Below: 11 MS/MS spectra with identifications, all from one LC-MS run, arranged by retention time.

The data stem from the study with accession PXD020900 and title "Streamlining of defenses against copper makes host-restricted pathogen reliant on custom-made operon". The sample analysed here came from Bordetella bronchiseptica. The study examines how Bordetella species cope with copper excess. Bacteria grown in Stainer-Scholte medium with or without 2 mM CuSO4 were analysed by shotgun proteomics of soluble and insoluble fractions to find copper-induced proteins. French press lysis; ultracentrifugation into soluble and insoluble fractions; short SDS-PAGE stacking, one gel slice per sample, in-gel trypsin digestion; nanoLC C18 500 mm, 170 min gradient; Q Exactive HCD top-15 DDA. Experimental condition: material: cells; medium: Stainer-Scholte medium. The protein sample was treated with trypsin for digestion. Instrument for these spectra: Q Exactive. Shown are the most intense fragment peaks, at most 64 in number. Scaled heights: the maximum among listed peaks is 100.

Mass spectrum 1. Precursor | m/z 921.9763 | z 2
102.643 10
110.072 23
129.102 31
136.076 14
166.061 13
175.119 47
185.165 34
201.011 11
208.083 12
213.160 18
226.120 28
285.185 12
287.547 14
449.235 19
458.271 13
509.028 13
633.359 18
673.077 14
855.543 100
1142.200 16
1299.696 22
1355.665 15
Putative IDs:
* LVESDPQQAEILAHHR - 90%
Modified residues: none
Precursor mass error: -0.2 ppm
Intensity explained: 37%
Neutral mass: 1841.938 Da
What each peak is:
102.643 10 none
110.072 23 Imm-H
129.102 31 none
136.076 14 none
166.061 13 none
175.119 47 y1
185.165 34 a2
201.011 11 none
208.083 12 none
213.160 18 b2
226.120 28 none
285.185 12 none
287.547 14 none
449.235 19 y3
458.271 13 none
509.028 13 none
633.359 18 y5
673.077 14 none
855.543 100 none
1142.200 16 none
1299.696 22 y11
1355.665 15 none

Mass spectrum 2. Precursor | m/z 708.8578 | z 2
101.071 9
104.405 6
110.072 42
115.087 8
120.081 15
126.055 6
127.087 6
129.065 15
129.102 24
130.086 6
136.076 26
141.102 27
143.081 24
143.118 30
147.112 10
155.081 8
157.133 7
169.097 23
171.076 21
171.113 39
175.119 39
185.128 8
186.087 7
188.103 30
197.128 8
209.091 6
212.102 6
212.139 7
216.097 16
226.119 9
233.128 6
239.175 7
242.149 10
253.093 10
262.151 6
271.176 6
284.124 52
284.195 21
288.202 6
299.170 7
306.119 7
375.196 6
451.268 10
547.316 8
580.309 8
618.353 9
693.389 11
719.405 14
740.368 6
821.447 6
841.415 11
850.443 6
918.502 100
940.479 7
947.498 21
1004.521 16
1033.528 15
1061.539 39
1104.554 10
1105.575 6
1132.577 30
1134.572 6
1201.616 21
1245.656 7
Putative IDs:
* NTPADPQLEYLR - 99%
Modified residues: none
Precursor mass error: -2.4 ppm
Intensity explained: 37%
Neutral mass: 1415.701 Da
What each peak is:
101.071 9 Imm-Q
104.405 6 none
110.072 42 none
115.087 8 none
120.081 15 none
126.055 6 none
127.087 6 none
129.065 15 none
129.102 24 none
130.086 6 none
136.076 26 Imm-Y
141.102 27 none
143.081 24 none
143.118 30 none
147.112 10 none
155.081 8 none
157.133 7 none
169.097 23 none
171.076 21 none
171.113 39 none
175.119 39 y1
185.128 8 none
186.087 7 none
188.103 30 a2
197.128 8 none
209.091 6 none
212.102 6 none
212.139 7 none
216.097 16 b2
226.119 9 none
233.128 6 none
239.175 7 none
242.149 10 none
253.093 10 none
262.151 6 none
271.176 6 y2-NH3
284.124 52 internal PAD
284.195 21 none
288.202 6 y2
299.170 7 none
306.119 7 none
375.196 6 none
451.268 10 y3
547.316 8 none
580.309 8 y4
618.353 9 none
693.389 11 y5
719.405 14 none
740.368 6 none
821.447 6 y6
841.415 11 none
850.443 6 none
918.502 100 y7
940.479 7 none
947.498 21 none
1004.521 16 none
1033.528 15 y8
1061.539 39 none
1104.554 10 y9
1105.575 6 none
1132.577 30 none
1134.572 6 none
1201.616 21 y10
1245.656 7 none
Another precursor seems to contribute: AVIAGGPMTATAISR (2+), giving b2 171.11, y2 262.15, b3 284.20, y5 547.32, y6 618.35, y7 719.41, y8 850.44, y9 947.50, y10 1004.52, y11 1061.54, y12 1132.58, y13 1245.66

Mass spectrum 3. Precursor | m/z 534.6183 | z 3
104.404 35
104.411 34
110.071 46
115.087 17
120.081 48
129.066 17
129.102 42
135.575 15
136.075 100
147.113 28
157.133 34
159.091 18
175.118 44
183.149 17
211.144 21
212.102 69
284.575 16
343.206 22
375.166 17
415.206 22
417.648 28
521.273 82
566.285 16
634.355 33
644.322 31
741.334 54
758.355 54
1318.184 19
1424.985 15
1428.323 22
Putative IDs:
* QFRPDNPLLPNYK - 90%
Modified residues: none
Precursor mass error: -1.9 ppm
Intensity explained: 61%
Neutral mass: 1600.833 Da
What each peak is:
104.404 35 none
104.411 34 none
110.071 46 none
115.087 17 none
120.081 48 Imm-F
129.066 17 none
129.102 42 y1-H2O
135.575 15 none
136.075 100 Imm-Y
147.113 28 y1
157.133 34 none
159.091 18 none
175.118 44 none
183.149 17 internal PL-CO
211.144 21 internal PL
212.102 69 internal NP
284.575 16 none
343.206 22 none
375.166 17 internal PNY
415.206 22 b3-NH3
417.648 28 none
521.273 82 y4
566.285 16 none
634.355 33 y5
644.322 31 b5
741.334 54 b6-NH3
758.355 54 b6
1318.184 19 none
1424.985 15 none
1428.323 22 none

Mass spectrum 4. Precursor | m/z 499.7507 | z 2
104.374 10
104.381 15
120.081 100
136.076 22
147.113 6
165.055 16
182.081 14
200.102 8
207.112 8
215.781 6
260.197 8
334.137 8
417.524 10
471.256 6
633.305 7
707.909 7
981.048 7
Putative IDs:
* AQTGLQAFY - 90%
Modified residues: none
Precursor mass error: -0.0 ppm
Intensity explained: 58%
Neutral mass: 997.487 Da
What each peak is:
104.374 10 none
104.381 15 none
120.081 100 Imm-F
136.076 22 Imm-Y
147.113 6 none
165.055 16 none
182.081 14 y1
200.102 8 b2
207.112 8 none
215.781 6 none
260.197 8 none
334.137 8 none
417.524 10 none
471.256 6 b5
633.305 7 none
707.909 7 none
981.048 7 none

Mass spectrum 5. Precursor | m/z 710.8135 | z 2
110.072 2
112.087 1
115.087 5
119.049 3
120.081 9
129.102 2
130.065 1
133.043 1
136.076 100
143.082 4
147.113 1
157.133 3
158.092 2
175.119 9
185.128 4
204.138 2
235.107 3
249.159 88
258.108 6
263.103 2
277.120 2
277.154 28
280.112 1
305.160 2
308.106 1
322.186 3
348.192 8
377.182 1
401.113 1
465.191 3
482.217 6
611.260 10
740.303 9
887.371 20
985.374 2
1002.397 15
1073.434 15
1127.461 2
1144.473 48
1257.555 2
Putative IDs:
* YIAADFEEC[+57.0215]FR - 99%
Modified residues: carbamidomethylation on C9
Precursor mass error: -0.3 ppm
Intensity explained: 97%
Neutral mass: 1419.612 Da
What each peak is:
110.072 2 none
112.087 1 Imm-R-NH3
115.087 5 internal AA-CO
119.049 3 none
120.081 9 Imm-F
129.102 2 none
130.065 1 none
133.043 1 Imm-C(cam)
136.076 100 Imm-Y
143.082 4 internal AA
147.113 1 none
157.133 3 internal IA-CO
158.092 2 y1-NH3
175.119 9 y1
185.128 4 internal IA
204.138 2 none
235.107 3 internal DF-CO
249.159 88 a2
258.108 6 internal AAD
263.103 2 internal DF
277.120 2 internal FE
277.154 28 b2
280.112 1 internal C[+57.0215]F-CO
305.160 2 y2-NH3
308.106 1 internal C[+57.0215]F
322.186 3 y2
348.192 8 b3
377.182 1 none
401.113 1 none
465.191 3 y3-NH3
482.217 6 y3
611.260 10 y4
740.303 9 y5
887.371 20 y6
985.374 2 y7-NH3
1002.397 15 y7
1073.434 15 y8
1127.461 2 none
1144.473 48 y9
1257.555 2 y10

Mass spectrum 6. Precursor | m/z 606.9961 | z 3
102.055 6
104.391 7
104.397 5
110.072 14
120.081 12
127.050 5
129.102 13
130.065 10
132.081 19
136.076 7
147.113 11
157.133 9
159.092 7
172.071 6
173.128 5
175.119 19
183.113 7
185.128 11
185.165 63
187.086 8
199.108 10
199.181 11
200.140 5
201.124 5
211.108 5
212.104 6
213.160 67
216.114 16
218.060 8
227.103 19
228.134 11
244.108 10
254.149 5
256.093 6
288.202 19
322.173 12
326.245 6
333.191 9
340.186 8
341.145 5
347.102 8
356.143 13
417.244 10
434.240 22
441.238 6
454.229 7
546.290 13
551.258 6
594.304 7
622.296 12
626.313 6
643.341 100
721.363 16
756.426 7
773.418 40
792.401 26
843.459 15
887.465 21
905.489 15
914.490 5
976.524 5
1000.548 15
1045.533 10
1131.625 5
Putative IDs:
* GNLEHAVALASLPEEIR - 99%
Modified residues: none
Precursor mass error: +1.6 ppm
Intensity explained: 42%
Neutral mass: 1817.966 Da
What each peak is:
102.055 6 Imm-E
104.391 7 none
104.397 5 none
110.072 14 Imm-H
120.081 12 none
127.050 5 none
129.102 13 none
130.065 10 none
132.081 19 none
136.076 7 none
147.113 11 none
157.133 9 none
159.092 7 none
172.071 6 b2
173.128 5 none
175.119 19 y1
183.113 7 none
185.128 11 none
185.165 63 none
187.086 8 none
199.108 10 none
199.181 11 none
200.140 5 none
201.124 5 none
211.108 5 none
212.104 6 none
213.160 67 none
216.114 16 none
218.060 8 none
227.103 19 none
228.134 11 none
244.108 10 none
254.149 5 none
256.093 6 none
288.202 19 y2
322.173 12 y5^2
326.245 6 none
333.191 9 none
340.186 8 internal LPE
341.145 5 none
347.102 8 none
356.143 13 internal PEE
417.244 10 y3
434.240 22 none
441.238 6 none
454.229 7 none
546.290 13 y4
551.258 6 b5
594.304 7 none
622.296 12 b6
626.313 6 y5-NH3
643.341 100 y5
721.363 16 b7
756.426 7 y6
773.418 40 none
792.401 26 b8
843.459 15 y7
887.465 21 b9-H2O
905.489 15 b9
914.490 5 y8
976.524 5 b10
1000.548 15 none
1045.533 10 b11-H2O
1131.625 5 none
Another precursor seems to contribute: VLINPEITWK (2+), giving y1 147.11, b2 213.16, b3 326.25, y2 333.19, y3 434.24, y6 773.42, y8 1000.55

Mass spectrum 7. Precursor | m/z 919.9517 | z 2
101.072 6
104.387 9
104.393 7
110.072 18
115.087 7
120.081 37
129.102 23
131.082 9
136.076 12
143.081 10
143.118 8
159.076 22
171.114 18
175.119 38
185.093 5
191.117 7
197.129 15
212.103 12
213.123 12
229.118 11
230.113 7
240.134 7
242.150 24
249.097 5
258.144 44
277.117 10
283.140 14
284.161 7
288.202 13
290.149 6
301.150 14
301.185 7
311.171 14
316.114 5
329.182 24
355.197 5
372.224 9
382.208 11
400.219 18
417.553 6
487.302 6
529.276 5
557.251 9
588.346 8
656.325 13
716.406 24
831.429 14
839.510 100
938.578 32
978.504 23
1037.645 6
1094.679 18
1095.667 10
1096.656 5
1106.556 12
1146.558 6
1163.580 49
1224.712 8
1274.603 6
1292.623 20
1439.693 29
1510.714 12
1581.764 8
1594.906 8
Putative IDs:
* SAVAAFEGQFDQTAQLR - 99%
Modified residues: none
Precursor mass error: -3.8 ppm
Intensity explained: 63%
Neutral mass: 1837.889 Da
What each peak is:
101.072 6 Imm-Q
104.387 9 none
104.393 7 none
110.072 18 none
115.087 7 internal AA-CO
120.081 37 Imm-F
129.102 23 none
131.082 9 a2
136.076 12 none
143.081 10 internal AA
143.118 8 internal AV-CO
159.076 22 b2
171.114 18 internal AV
175.119 38 y1
185.093 5 none
191.117 7 none
197.129 15 none
212.103 12 internal QT-H2O
213.123 12 none
229.118 11 none
230.113 7 internal QT
240.134 7 b3-H2O
242.150 24 internal QL
249.097 5 none
258.144 44 b3
277.117 10 internal FE
283.140 14 internal QTA-H2O
284.161 7 none
288.202 13 y2
290.149 6 internal AAF
301.150 14 internal QTA
301.185 7 a4
311.171 14 b4-H2O
316.114 5 none
329.182 24 b4
355.197 5 none
372.224 9 a5
382.208 11 b5-H2O
400.219 18 b5
417.553 6 none
487.302 6 y4
529.276 5 b6-H2O
557.251 9 none
588.346 8 y5
656.325 13 none
716.406 24 y6
831.429 14 y7
839.510 100 none
938.578 32 none
978.504 23 y8
1037.645 6 none
1094.679 18 none
1095.667 10 none
1096.656 5 none
1106.556 12 y9
1146.558 6 y10-NH3
1163.580 49 y10
1224.712 8 none
1274.603 6 y11-H2O
1292.623 20 y11
1439.693 29 y12
1510.714 12 y13
1581.764 8 y14
1594.906 8 none

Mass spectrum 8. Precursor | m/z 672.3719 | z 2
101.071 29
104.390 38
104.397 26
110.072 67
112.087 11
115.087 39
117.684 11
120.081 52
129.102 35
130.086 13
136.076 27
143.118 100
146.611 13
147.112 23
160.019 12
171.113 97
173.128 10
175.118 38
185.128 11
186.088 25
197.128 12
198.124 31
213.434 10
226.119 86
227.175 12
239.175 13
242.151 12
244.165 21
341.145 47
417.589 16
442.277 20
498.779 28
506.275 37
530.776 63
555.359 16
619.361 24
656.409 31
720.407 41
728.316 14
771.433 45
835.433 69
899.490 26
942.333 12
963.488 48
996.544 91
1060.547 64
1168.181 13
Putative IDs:
* GILPQDTLAM[+15.9949]LR - 99%
Modified residues: oxidation on M10
Precursor mass error: +1.0 ppm
Intensity explained: 59%
Neutral mass: 1342.729 Da
What each peak is:
101.071 29 Imm-Q
104.390 38 none
104.397 26 none
110.072 67 none
112.087 11 Imm-R-NH3
115.087 39 none
117.684 11 none
120.081 52 none
129.102 35 none
130.086 13 none
136.076 27 none
143.118 100 a2
146.611 13 none
147.112 23 none
160.019 12 none
171.113 97 b2
173.128 10 none
175.118 38 y1
185.128 11 none
186.088 25 none
197.128 12 none
198.124 31 none
213.434 10 none
226.119 86 none
227.175 12 none
239.175 13 none
242.151 12 none
244.165 21 none
341.145 47 internal PQD
417.589 16 none
442.277 20 y4-CH4SO
498.779 28 y9-CH4SO^2
506.275 37 y4
530.776 63 y9^2
555.359 16 y5-CH4SO
619.361 24 y5
656.409 31 y6-CH4SO
720.407 41 y6
728.316 14 none
771.433 45 y7-CH4SO
835.433 69 y7
899.490 26 y8-CH4SO
942.333 12 none
963.488 48 y8
996.544 91 y9-CH4SO
1060.547 64 y9
1168.181 13 none

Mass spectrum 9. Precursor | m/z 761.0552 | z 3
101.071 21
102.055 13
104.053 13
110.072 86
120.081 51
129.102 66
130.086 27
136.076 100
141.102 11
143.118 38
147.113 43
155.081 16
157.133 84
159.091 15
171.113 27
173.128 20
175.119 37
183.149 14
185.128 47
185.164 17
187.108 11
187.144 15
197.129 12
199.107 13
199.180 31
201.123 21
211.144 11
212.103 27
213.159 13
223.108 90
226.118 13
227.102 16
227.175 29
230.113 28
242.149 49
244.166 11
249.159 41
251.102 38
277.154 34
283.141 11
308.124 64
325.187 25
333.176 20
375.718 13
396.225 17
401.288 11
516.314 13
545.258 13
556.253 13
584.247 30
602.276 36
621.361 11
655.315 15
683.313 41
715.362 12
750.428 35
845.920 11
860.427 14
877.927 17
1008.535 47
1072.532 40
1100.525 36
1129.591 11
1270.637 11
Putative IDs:
* ALGATLPEYGHVPM[+15.9949]ILGPDGEK - 90%
Modified residues: oxidation on M14
Precursor mass error: -1.0 ppm
Intensity explained: 48%
Neutral mass: 2280.144 Da
What each peak is:
101.071 21 none
102.055 13 Imm-E
104.053 13 Imm-M
110.072 86 Imm-H
120.081 51 none
129.102 66 y1-H2O
130.086 27 y1-NH3
136.076 100 Imm-Y
141.102 11 none
143.118 38 none
147.113 43 y1
155.081 16 none
157.133 84 a2
159.091 15 none
171.113 27 none
173.128 20 none
175.119 37 none
183.149 14 none
185.128 47 b2
185.164 17 none
187.108 11 none
187.144 15 none
197.129 12 none
199.107 13 none
199.180 31 none
201.123 21 none
211.144 11 none
212.103 27 internal GAT-H2O
213.159 13 none
223.108 90 none
226.118 13 none
227.102 16 none
227.175 29 none
230.113 28 internal GAT
242.149 49 b3
244.166 11 none
249.159 41 none
251.102 38 none
277.154 34 none
283.141 11 none
308.124 64 none
325.187 25 none
333.176 20 y3
375.718 13 none
396.225 17 b5-H2O
401.288 11 none
516.314 13 none
545.258 13 y5
556.253 13 none
584.247 30 internal PEYGH
602.276 36 y6
621.361 11 none
655.315 15 none
683.313 41 internal PEYGHV
715.362 12 y7
750.428 35 none
845.920 11 y16-CH4SO^2
860.427 14 none
877.927 17 y16^2
1008.535 47 y10-CH4SO
1072.532 40 y10
1100.525 36 none
1129.591 11 none
1270.637 11 none
Another precursor seems to contribute: SYGLGGSYDFEVVK (2+), giving b2 251.10, b3 308.12, y5 621.36, y10 1100.53, y12 1270.64

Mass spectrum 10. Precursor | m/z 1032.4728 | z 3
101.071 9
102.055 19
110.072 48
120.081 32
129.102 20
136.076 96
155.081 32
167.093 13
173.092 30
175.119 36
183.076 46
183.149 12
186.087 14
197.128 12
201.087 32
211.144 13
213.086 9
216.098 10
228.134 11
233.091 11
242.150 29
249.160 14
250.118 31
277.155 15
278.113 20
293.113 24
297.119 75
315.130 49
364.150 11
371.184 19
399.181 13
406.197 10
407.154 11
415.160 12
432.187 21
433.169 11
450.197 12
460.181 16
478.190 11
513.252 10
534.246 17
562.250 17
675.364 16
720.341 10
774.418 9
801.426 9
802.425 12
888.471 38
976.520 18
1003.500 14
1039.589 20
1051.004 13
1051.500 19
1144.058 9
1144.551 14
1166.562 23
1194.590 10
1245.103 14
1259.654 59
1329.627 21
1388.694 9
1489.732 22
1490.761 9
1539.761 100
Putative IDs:
* EANYETTSVYGFGHPLYYDNVINC[+57.0215]LR - 99%
Modified residues: carbamidomethylation on C24
Precursor mass error: -5.3 ppm
Intensity explained: 67%
Neutral mass: 3094.397 Da
What each peak is:
101.071 9 none
102.055 19 a1
110.072 48 Imm-H
120.081 32 Imm-F
129.102 20 none
136.076 96 Imm-Y
155.081 32 none
167.093 13 none
173.092 30 a2
175.119 36 y1
183.076 46 b2-H2O
183.149 12 internal PL-CO
186.087 14 internal AN
197.128 12 none
201.087 32 b2
211.144 13 internal PL
213.086 9 none
216.098 10 none
228.134 11 internal IN
233.091 11 none
242.150 29 none
249.160 14 internal LY-CO
250.118 31 internal NY-CO
277.155 15 internal LY
278.113 20 internal NY
293.113 24 internal YE
297.119 75 b3-H2O
315.130 49 b3
364.150 11 none
371.184 19 none
399.181 13 none
406.197 10 none
407.154 11 internal NYE
415.160 12 none
432.187 21 none
433.169 11 none
450.197 12 a4
460.181 16 b4-H2O
478.190 11 b4
513.252 10 none
534.246 17 none
562.250 17 none
675.364 16 y5
720.341 10 none
774.418 9 none
801.426 9 none
802.425 12 none
888.471 38 y7
976.520 18 none
1003.500 14 y8
1039.589 20 none
1051.004 13 y17^2
1051.500 19 y17^2 13C
1144.058 9 y19^2
1144.551 14 y19^2 13C
1166.562 23 y9
1194.590 10 none
1245.103 14 y21^2
1259.654 59 none
1329.627 21 y10
1388.694 9 none
1489.732 22 none
1490.761 9 none
1539.761 100 y12

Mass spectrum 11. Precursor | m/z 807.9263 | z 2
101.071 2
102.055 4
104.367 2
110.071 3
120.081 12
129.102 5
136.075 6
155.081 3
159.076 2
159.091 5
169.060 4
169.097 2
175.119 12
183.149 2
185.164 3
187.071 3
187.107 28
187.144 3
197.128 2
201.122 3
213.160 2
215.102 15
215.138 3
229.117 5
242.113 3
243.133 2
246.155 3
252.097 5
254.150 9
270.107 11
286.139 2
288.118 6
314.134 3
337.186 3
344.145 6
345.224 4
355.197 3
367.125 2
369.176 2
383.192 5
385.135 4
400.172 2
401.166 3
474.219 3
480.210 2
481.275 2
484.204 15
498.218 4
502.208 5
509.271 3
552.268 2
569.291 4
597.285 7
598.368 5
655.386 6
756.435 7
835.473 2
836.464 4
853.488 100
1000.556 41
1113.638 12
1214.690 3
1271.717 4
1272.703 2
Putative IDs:
* DVEGTLFPTGPGVVAR - 99%
Modified residues: none
Precursor mass error: -2.0 ppm
Intensity explained: 81%
Neutral mass: 1613.838 Da
What each peak is:
101.071 2 none
102.055 4 Imm-E
104.367 2 none
110.071 3 none
120.081 12 Imm-F
129.102 5 none
136.075 6 none
155.081 3 internal GP
159.076 2 internal GT
159.091 5 none
169.060 4 internal EG-H2O
169.097 2 none
175.119 12 y1
183.149 2 none
185.164 3 none
187.071 3 internal EG
187.107 28 a2
187.144 3 internal TL-CO
197.128 2 internal TL-H2O
201.122 3 internal VE-CO
213.160 2 none
215.102 15 b2
215.138 3 internal TL
229.117 5 internal VE
242.113 3 none
243.133 2 none
246.155 3 y2
252.097 5 none
254.150 9 internal PGV
270.107 11 internal EGT-H2O
286.139 2 internal VEG
288.118 6 internal EGT
314.134 3 none
337.186 3 none
344.145 6 b3
345.224 4 y3
355.197 3 none
367.125 2 none
369.176 2 none
383.192 5 none
385.135 4 none
400.172 2 none
401.166 3 b4
474.219 3 a5
480.210 2 none
481.275 2 none
484.204 15 b5-H2O
498.218 4 none
502.208 5 b5
509.271 3 internal PTGPGV
552.268 2 none
569.291 4 none
597.285 7 b6-H2O
598.368 5 y6
655.386 6 y7
756.435 7 y8
835.473 2 y9-H2O
836.464 4 y9-NH3
853.488 100 y9
1000.556 41 y10
1113.638 12 y11
1214.690 3 y12
1271.717 4 y13
1272.703 2 none